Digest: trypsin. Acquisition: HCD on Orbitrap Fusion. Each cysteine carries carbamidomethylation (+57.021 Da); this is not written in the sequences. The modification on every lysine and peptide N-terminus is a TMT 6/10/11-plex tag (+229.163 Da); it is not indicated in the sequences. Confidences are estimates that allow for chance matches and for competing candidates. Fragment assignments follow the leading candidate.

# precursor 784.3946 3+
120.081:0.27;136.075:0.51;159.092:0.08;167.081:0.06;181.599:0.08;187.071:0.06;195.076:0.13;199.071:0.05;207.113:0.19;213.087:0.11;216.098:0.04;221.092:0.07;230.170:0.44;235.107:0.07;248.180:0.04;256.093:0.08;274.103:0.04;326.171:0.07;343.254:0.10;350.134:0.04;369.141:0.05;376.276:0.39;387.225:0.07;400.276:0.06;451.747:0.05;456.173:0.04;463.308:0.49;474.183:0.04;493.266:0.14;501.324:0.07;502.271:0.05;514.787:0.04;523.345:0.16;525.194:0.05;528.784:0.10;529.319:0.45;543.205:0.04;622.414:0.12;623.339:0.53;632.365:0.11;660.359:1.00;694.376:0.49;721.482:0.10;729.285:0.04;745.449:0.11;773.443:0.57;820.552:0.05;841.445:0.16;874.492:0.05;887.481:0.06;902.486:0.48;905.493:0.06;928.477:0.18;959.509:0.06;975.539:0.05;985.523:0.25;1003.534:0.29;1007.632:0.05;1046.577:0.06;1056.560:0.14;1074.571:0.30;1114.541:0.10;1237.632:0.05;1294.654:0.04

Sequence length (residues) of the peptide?
Residue count: 17.

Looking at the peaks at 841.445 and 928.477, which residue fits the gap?
The residue mass of serine (S) is 87.032, which matches the gap of 87.032.

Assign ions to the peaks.
ion	m/z
y1	376.276
y2	463.308
y3	623.339
y4	694.376
y5	841.445
y6	928.477
y8	1114.541
b1	343.254
b2	400.276
b3	529.319
b4	660.359
b5	773.443
b6	902.486
b7	1003.534
b8	1074.571
b9	1237.632
b10	1294.654
b7-H2O	985.523
b8-H2O	1056.560
a3	501.324
a4	632.365
a5	745.449
a6	874.492
a7	975.539
a8	1046.577
GE internal	187.071
AY-CO internal	207.113
YG internal	221.092
AY internal	235.107
GES-H2O internal	256.093
GES internal	274.103
YGE internal	350.134
immonium F	120.081
immonium Y	136.075
intact tag	230.170

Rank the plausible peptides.
LGEMIETAYGESFACSK, probability 0.99